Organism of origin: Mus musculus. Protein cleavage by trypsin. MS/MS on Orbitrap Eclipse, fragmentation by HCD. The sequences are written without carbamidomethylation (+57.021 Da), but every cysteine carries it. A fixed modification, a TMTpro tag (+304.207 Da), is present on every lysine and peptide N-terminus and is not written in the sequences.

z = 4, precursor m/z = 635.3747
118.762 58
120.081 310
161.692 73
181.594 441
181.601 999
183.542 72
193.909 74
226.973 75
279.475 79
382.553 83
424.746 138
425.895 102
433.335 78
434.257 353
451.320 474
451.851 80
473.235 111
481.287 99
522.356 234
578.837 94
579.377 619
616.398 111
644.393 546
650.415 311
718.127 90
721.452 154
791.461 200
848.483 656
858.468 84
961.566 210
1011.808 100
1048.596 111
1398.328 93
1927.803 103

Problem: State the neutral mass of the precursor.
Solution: Taking the proton mass 1.00728 off the m/z and then multiplying by 4 gives 2537.470 Da.

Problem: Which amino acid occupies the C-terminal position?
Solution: The residue is lysine (K).

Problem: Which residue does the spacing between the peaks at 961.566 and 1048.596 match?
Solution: The spacing of 87.030 matches serine (S), whose residue mass is 87.032.

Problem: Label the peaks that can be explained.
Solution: 451.320 -> y1+ | 522.356 -> y2+ | 579.377 -> y3+ | 650.415 -> y4+ | 721.452 -> y5+ | 434.257 -> b1+ | 644.393 -> b3+ | 791.461 -> b4+ | 848.483 -> b5+ | 961.566 -> b6+ | 1048.596 -> b7+ | 616.398 -> a3+ | 120.081 -> imm. F

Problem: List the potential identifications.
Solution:
* EPLFGISTGNIITGLAAGAK, probability 99%

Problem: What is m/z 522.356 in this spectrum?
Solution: m/z 522.356 is identified as y2+, representing the last 2 residues (AK), charge 1+.

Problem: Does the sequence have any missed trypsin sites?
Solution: No missed sites.

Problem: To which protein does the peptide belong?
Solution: Carbamoyl-phosphate synthase [ammonia], mitochondrial (Cps1, Q8C196), residues 288 to 307.

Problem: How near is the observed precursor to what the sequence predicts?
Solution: Theory gives m/z 635.3751; the error is then -0.7 ppm.